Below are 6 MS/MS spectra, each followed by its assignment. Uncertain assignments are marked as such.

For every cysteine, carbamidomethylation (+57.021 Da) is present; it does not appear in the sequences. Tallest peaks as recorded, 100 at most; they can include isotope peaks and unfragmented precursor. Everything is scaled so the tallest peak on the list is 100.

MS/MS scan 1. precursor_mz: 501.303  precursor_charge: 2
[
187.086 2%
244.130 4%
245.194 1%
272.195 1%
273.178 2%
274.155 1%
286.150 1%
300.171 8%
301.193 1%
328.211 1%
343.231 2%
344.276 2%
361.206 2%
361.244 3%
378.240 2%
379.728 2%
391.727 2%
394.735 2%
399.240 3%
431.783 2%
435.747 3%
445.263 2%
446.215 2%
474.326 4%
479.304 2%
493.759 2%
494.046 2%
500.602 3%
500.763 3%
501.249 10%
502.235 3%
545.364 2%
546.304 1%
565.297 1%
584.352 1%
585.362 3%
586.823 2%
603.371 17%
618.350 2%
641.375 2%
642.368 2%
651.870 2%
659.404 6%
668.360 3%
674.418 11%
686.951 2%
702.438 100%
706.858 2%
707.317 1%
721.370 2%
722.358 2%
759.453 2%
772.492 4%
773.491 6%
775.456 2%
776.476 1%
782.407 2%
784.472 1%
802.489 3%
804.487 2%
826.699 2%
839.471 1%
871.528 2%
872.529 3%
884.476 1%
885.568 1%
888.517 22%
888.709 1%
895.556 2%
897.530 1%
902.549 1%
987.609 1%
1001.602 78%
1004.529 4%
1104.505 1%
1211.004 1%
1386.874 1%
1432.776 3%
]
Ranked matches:
1. IWVELK[+86.0368]K [more likely than not, 80%]
2. IWVELKK[+86.0368] [less likely, 10%]
Neutral mass: 1000.591 Da
Ions assigned (top candidate): 300.171 is b2, 343.231 is y2-H2O, 361.244 is y2, 399.240 is b3, 474.326 is y3, 585.362 is y4-H2O, 603.371 is y4, 702.438 is y5, 888.517 is y6, 1001.602 is p

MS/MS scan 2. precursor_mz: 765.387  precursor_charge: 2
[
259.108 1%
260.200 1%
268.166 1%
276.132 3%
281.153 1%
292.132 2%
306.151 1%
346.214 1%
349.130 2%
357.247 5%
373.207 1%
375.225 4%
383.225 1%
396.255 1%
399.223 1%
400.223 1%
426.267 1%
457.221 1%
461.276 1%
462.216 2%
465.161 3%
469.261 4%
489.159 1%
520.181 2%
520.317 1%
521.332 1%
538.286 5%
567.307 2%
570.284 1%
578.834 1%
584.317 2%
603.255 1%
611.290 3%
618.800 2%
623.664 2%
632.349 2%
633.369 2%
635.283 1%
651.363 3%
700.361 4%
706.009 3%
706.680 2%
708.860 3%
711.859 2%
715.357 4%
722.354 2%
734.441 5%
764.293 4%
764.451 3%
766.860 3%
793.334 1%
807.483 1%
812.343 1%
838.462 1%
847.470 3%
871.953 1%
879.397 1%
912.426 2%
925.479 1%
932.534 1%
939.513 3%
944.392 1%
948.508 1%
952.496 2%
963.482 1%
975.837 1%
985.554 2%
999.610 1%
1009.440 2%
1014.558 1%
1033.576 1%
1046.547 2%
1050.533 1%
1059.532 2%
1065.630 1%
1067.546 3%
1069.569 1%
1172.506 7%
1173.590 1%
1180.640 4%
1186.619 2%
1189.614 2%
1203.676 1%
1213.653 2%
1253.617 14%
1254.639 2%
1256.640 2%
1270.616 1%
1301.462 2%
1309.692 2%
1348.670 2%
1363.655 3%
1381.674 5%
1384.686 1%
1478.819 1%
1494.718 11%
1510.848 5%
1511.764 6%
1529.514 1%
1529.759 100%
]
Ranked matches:
1. YGEDSK[+86.0368]LIYDLK [about even, 40%]
Neutral mass: 1528.759 Da
Ions assigned: 260.200 is y2, 375.225 is y3, 465.161 is b4, 538.286 is y4, 633.369 is y5-H2O, 651.363 is y5, 879.397 is b7, 1065.630 is y8, 1180.640 is y9, 1309.692 is y10

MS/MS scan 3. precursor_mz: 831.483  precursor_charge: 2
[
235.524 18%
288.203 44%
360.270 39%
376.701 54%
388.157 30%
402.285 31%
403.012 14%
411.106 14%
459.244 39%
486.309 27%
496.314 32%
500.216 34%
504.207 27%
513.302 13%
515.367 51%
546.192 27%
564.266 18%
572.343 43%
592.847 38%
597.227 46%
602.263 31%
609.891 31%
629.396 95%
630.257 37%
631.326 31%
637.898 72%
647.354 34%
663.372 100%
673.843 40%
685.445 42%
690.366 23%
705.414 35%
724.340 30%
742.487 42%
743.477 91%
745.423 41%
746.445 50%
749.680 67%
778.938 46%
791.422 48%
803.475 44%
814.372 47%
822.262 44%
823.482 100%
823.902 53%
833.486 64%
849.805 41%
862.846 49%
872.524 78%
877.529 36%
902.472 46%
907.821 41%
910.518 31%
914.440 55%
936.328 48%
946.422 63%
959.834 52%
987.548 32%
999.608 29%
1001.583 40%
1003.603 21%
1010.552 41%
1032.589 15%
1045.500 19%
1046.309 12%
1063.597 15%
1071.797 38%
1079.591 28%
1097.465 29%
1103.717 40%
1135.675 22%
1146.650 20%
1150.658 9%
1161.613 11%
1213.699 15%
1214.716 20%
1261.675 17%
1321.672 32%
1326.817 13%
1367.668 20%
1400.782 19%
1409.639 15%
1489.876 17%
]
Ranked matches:
1. TAYLK[+86.0368]QELDLLLR [highly likely, 90%]
Cleavages seen: 9 of 12 | Neutral mass: 1660.951 Da
Ions assigned: 288.203 is y2, 629.396 is y5, 631.326 is b10^2+, 663.372 is b5, 742.487 is y6, 745.423 is y11^2+, 791.422 is b6, 902.472 is b7-H2O, 1213.699 is y9, 1261.675 is b10, 1326.817 is y10, 1489.876 is y11

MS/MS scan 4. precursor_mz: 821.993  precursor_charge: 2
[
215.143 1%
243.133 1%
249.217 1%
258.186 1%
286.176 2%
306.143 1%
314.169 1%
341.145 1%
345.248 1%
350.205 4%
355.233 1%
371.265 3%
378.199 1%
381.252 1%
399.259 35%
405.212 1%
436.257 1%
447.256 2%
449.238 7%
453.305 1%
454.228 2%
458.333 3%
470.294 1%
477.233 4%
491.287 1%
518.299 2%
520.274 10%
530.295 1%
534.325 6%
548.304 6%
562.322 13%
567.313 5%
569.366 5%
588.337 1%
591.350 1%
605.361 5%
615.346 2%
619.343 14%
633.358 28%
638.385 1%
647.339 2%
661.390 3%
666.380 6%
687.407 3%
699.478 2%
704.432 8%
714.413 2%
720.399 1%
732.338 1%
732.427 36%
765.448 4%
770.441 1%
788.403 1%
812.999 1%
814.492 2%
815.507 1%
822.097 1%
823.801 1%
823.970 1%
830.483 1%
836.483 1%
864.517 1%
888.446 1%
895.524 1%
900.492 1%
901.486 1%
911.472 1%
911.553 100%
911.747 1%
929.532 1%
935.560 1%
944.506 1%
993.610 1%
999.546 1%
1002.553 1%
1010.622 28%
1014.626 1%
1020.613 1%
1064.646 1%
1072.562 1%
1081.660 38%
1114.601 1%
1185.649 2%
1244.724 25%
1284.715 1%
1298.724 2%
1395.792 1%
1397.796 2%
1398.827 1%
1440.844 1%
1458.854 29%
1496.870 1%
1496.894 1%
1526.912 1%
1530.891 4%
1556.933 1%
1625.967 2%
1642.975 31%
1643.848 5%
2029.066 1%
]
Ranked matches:
1. IAK[+86.0368]YAVPDQILVVK [highly likely, 90%]
Cleavages seen: 12 of 13 | Neutral mass: 1641.971 Da
Ions assigned: 286.176 is internal-AK[+86.0368], 341.145 is internal-PDQ, 345.248 is y3, 350.205 is internal-K[+86.0368]Y-CO, 355.233 is internal-QIL, 371.265 is a3, 378.199 is internal-K[+86.0368]Y, 381.252 is b3-H2O, 399.259 is b3, 449.238 is internal-AK[+86.0368]Y, 454.228 is internal-PDQI, 458.333 is y4, 520.274 is internal-AK[+86.0368]YA, 534.325 is a4, 548.304 is internal-K[+86.0368]YAV, 562.322 is b4, 567.313 is internal-PDQIL, 605.361 is a5, 615.346 is b5-H2O, 633.358 is b5, 666.380 is internal-PDQILV, 699.478 is y6, 704.432 is a6, 714.413 is b6-H2O, 732.427 is b6, 765.448 is y13^2+, 911.553 is y8, 944.506 is b8, 1010.622 is y9, 1072.562 is b9, 1081.660 is y10, 1185.649 is b10, 1244.724 is y11, 1298.724 is b11, 1397.796 is b12, 1440.844 is y12-H2O, 1458.854 is y12, 1496.870 is b13, 1642.975 is p

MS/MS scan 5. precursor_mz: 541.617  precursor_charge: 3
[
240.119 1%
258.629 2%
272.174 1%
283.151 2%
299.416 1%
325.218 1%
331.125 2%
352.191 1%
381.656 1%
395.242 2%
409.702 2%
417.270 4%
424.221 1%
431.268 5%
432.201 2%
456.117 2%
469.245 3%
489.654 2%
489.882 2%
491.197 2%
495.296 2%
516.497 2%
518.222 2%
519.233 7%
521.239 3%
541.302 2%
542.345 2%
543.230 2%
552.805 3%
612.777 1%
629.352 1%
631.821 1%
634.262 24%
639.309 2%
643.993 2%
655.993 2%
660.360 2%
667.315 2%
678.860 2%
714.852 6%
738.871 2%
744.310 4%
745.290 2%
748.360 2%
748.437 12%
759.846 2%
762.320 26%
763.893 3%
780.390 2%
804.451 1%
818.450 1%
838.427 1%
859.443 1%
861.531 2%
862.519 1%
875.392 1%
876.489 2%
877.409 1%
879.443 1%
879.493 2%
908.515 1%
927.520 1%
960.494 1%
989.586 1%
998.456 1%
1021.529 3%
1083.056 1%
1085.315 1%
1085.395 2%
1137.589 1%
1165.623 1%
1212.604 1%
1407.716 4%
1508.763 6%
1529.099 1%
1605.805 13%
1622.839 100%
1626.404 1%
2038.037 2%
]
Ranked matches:
1. PVKYFIIQDSCPR [almost certain, 99%]
Cleavages seen: 7 of 12 | Neutral mass: 1621.829 Da | Cleavage: one end was not made by the enzyme
Ions assigned: 272.174 is y2, 325.218 is b3, 331.125 is internal-QDS, 381.656 is y6^2+, 424.221 is internal-YFI, 431.268 is b7^2+, 432.201 is y3, 495.296 is b8^2+, 519.233 is y4, 552.805 is b9^2+, 634.262 is y5, 744.310 is y6-H2O, 745.290 is y6-NH3, 748.437 is b6, 762.320 is y6, 861.531 is b7, 875.392 is y7, 989.586 is b8, 1508.763 is y12-NH3, 1622.839 is p

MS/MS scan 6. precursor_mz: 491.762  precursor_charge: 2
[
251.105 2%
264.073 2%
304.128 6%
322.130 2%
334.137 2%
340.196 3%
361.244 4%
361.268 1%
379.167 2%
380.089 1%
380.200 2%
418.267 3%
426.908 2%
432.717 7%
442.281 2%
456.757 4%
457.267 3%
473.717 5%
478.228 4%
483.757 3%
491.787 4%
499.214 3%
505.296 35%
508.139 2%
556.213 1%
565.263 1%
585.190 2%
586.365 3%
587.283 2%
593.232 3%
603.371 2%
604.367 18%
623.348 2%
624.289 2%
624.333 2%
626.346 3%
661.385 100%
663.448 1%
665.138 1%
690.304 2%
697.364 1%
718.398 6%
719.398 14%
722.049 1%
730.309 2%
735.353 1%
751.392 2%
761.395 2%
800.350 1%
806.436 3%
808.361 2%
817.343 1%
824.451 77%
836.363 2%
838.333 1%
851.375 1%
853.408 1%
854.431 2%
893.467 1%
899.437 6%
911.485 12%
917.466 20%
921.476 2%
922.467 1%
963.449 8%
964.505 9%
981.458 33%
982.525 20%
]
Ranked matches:
1. ASYGVSK[+86.0368]GK [more likely than not, 70%]
2. ASYGVSKGK[+86.0368] [less likely, 15%]
Neutral mass: 981.509 Da
Ions assigned (top candidate): 251.105 is internal-SY, 304.128 is b3-H2O, 379.167 is b4, 418.267 is y3, 478.228 is b5, 505.296 is y4, 565.263 is b6, 604.367 is y5, 661.385 is y6, 806.436 is y7-H2O, 824.451 is y7, 893.467 is y8-H2O, 911.485 is y8, 982.525 is p

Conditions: The sample was obtained from Mus musculus. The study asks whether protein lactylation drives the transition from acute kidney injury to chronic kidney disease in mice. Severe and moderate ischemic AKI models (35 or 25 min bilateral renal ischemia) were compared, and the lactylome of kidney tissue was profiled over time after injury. Enzyme used for proteolysis: trypsin. Note that the instrument was timsTOF Pro. The peak lists were processed by MaxQuant, which moves fragments of known charge to their 1+ m/z.